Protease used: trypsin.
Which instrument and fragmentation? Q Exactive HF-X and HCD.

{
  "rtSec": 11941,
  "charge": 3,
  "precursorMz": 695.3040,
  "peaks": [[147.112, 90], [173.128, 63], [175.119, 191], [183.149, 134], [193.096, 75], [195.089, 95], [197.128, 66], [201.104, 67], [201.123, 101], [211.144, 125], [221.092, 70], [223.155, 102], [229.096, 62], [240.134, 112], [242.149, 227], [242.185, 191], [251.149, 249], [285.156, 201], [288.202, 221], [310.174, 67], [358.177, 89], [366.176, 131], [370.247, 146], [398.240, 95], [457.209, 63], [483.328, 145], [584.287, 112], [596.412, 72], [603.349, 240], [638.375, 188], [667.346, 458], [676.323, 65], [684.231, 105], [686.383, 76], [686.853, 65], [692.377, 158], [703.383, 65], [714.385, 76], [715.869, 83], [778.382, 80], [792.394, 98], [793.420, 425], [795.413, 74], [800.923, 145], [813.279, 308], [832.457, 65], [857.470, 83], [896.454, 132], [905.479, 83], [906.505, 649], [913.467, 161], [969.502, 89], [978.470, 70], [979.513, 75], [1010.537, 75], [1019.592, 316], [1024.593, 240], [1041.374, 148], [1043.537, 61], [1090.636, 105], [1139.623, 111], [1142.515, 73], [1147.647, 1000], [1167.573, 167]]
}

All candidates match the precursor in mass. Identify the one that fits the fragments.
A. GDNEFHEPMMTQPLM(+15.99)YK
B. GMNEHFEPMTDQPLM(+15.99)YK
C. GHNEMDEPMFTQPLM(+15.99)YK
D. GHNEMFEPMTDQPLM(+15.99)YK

Final answer: C, GHNEMDEPMFTQPLM(+15.99)YK.

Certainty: 0.99
Marked peaks: {"147.112": "y1", "195.089": "b2", "310.174": "y2", "457.209": "y3", "603.349": "y5-CH4SO", "667.346": "y5", "684.231": "b6", "778.382": "y6-NH3", "795.413": "y6", "813.279": "b7", "832.457": "y7-CH4SO", "896.454": "y7", "1041.374": "b9"}